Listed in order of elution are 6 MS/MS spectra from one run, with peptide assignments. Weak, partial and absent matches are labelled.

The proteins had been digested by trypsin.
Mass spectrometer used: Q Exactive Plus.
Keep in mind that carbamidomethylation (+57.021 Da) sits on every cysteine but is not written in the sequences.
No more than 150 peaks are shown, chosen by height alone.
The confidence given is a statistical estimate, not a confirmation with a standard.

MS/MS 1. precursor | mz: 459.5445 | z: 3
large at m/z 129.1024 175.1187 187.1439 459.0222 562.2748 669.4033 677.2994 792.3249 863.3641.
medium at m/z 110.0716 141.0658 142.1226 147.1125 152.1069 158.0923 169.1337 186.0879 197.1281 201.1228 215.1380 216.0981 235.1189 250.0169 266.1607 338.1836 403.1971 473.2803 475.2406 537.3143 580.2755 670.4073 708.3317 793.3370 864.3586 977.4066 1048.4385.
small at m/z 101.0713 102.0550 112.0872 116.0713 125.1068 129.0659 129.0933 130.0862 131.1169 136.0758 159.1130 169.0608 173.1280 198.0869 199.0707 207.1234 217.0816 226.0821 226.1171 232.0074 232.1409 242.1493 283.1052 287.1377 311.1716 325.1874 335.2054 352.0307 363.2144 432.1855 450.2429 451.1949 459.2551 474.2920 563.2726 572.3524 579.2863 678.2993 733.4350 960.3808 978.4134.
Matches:
  LTNANADDSHYR, 0.99
Molecular formula: C56H85N19O22
Precursor mass error: +0.0 ppm
Share of listed intensity explained: 43%
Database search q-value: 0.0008
Measured neutral mass: 1375.612 Da
Annotated peaks: 187.1439 a2 | 792.3249 y6 | 562.2748 y4 | 863.3641 y7 | 677.2994 y5 | 175.1187 y1 | 186.0879 internal NA | 977.4066 y8 | 158.0923 y1-NH3 | 110.0716 immonium H | 338.1836 y2 | 216.0981 internal TN | 215.1380 b2 | 475.2406 y3 | 1048.4385 y9 | 197.1281 b2-H2O | 198.0869 internal TN-H2O | 978.4134 y8 iso1 | 311.1716 b3-H2O | 432.1855 y7^2 | 136.0758 immonium Y | 960.3808 y8-NH3 | 678.2993 y5 iso1 | 112.0872 immonium R-NH3

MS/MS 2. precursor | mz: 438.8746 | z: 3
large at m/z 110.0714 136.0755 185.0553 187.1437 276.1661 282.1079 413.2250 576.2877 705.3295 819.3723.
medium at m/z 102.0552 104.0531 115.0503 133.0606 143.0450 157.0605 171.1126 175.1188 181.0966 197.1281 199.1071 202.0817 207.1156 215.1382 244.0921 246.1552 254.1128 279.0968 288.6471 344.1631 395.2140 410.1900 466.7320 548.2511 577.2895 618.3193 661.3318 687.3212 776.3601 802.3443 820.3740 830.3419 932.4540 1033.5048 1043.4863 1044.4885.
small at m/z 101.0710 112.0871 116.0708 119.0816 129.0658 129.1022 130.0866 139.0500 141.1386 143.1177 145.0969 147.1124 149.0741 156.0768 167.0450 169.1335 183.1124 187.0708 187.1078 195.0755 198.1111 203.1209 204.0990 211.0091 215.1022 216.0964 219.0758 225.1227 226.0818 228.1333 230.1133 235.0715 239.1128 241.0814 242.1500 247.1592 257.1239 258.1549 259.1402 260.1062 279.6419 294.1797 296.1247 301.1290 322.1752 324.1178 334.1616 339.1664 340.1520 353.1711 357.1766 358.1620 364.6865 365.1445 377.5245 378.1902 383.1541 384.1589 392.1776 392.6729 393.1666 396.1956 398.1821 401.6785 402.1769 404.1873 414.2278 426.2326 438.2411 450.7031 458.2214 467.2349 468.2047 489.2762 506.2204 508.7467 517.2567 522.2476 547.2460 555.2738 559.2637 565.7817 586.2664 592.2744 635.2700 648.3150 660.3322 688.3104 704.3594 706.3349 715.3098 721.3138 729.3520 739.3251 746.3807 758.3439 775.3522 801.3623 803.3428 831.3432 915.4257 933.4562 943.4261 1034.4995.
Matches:
  SN(-nh3)PTLNEYHTR, 0.70
Measured neutral mass: 1313.602 Da
Annotated peaks: 819.3723 y6 | 413.2250 y3 | 185.0553 b2 | 136.0755 immonium Y | 576.2877 y4 | 187.1437 internal TL-CO | 276.1661 y2 | 705.3295 y5 | 110.0714 immonium H | 282.1079 b3 | 175.1188 y1 | 171.1126 internal PT-CO | 157.0605 a2 | 932.4540 y7 | 197.1281 internal TL-H2O | 207.1156 y3^2 | 820.3740 y6 iso1 | 254.1128 a3 | 410.1900 y6^2 | 687.3212 y5-H2O | 288.6471 y4^2 | 102.0552 immonium E | 802.3443 y6-NH3 | 199.1071 internal PT | 215.1382 internal TL | 1033.5048 y8 | 181.0966 internal PT-H2O | 344.1631 y5-H2O^2 | 244.0921 internal NE | 466.7320 y7^2 | 577.2895 y4 iso1 | 395.2140 y3-H2O | 365.1445 b4-H2O | 414.2278 y3 iso1 | 801.3623 y6-H2O | 198.1111 y3-H2O^2 | 396.1956 y3-NH3 | 377.5245 y9^3 | 195.0755 internal N(-nh3)P | 706.3349 y5 iso1 | 458.2214 y7-NH3^2 | 167.0450 b2-H2O | 933.4562 y7 iso1 | 517.2567 y8^2 | 228.1333 internal LN | 401.6785 y6-NH3^2 | 688.3104 y5-NH3 | 301.1290 internal YH | 339.1664 internal LNE-H2O | 383.1541 b4 | 216.0964 internal NE-CO | 555.2738 internal PTLNE | 112.0871 immonium R-NH3 | 1034.4995 y8 iso1 | 226.0818 internal NE-H2O | 467.2349 y7^2 iso1 | 239.1128 internal HT | 402.1769 internal YHT | 426.2326 internal PTLN | 559.2637 y4-NH3 | 592.2744 b6-H2O | 803.3428 y6-NH3 iso1 | 739.3251 b7 | 721.3138 b7-H2O | 508.7467 y8-NH3^2 | 915.4257 y7-NH3 | 296.1247 internal N(-nh3)PT | 279.6419 y4-H2O^2 | 357.1766 internal LNE | 258.1549 y2-H2O | 353.1711 y5^2 | 259.1402 y2-NH3 | 565.7817 y9^2

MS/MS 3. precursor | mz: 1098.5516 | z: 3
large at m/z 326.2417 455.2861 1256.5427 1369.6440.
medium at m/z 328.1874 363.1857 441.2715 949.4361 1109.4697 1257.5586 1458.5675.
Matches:
  VLIVEPEGIKQEHTFNSLFCASDAEISEK as its M+3 isotope, 0.60
Measured neutral mass: 3292.633 Da (M+3 peak)
Annotated peaks: 326.2417 b3 | 455.2861 internal LIVE | 1256.5427 y11 | 1109.4697 y10 | 363.1857 y3 | 949.4361 y9

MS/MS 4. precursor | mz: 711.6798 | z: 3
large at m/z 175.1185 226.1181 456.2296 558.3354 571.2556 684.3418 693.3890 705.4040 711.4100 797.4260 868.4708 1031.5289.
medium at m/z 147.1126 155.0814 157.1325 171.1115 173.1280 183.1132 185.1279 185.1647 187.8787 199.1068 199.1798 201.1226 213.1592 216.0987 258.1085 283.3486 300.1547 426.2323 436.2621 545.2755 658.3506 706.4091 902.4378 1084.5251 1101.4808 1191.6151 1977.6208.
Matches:
  PTFQALEDFGTELIDSGHR, 0.99
Molecular formula: C94H141N25O32
Precursor mass error: +0.1 ppm
Share of listed intensity explained: 35%
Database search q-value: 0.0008
Measured neutral mass: 2132.018 Da
Annotated peaks: 571.2556 y5 | 456.2296 y4 | 684.3418 y6 | 175.1185 y1 | 797.4260 y7 | 902.4378 b8 | 545.2755 b5 | 658.3506 b6 | 1084.5251 y10 | 171.1115 a2 | 199.1068 b2

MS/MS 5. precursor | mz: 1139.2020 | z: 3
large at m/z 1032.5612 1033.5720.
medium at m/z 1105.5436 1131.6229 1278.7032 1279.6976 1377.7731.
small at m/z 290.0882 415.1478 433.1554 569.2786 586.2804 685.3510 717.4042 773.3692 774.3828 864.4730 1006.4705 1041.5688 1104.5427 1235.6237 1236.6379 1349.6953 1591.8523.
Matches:
  DTSEVNDIMENCKDTEGVVFVPAFGGLFAPR as its M+1 isotope, 0.30
  DTSEVN(deam)DIMENCKDTEGVVFVPAFGGLFAPR, 0.15
  DTSEVNDIMEN(deam)CKDTEGVVFVPAFGGLFAPR, 0.15
Measured neutral mass: 3414.584 Da (M+1 peak)
Annotated peaks (top candidate): 1032.5612 y10 | 1033.5720 y10 iso1 | 1278.7032 y12 | 1131.6229 y11 | 1377.7731 y13 | 1279.6976 y12 iso1 | 864.4730 y8 | 415.1478 b4-H2O | 717.4042 y7 | 433.1554 b4

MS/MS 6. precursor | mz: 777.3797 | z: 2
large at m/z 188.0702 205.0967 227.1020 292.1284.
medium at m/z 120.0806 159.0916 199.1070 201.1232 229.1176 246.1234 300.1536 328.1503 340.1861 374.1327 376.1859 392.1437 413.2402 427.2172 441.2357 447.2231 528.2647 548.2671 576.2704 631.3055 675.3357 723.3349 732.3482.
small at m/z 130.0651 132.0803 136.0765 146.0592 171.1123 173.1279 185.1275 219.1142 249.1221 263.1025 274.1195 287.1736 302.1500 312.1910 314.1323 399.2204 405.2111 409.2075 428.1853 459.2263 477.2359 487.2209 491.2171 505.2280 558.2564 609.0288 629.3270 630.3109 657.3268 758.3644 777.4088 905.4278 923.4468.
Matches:
  VEFDLAFTPEISW, 0.99
Molecular formula: C75H104N14O22
Precursor mass error: -0.1 ppm
Share of listed intensity explained: 70%
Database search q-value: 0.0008
Measured neutral mass: 1552.745 Da
Annotated peaks: 292.1284 y2 | 205.0967 y1 | 227.1020 internal PE | 631.3055 y5 | 229.1176 b2 | 340.1861 internal PEI | 328.1503 internal TPE | 732.3482 y6 | 199.1070 internal TP | 120.0806 immonium F | 392.1437 internal EFD | 441.2357 internal TPEI | 376.1859 b3 | 159.0916 immonium W | 201.1232 a2 | 427.2172 internal PEIS | 300.1536 internal DLA | 675.3357 b6 | 447.2231 internal FDLA | 374.1327 internal EFD-H2O | 491.2171 b4 | 274.1195 y2-H2O | 405.2111 y3 | 657.3268 b6-H2O | 263.1025 internal FD | 185.1275 internal LA | 171.1123 internal TP-CO | 505.2280 internal EFDL | 905.4278 b8-H2O | 249.1221 internal FT | 923.4468 b8 | 219.1142 internal AF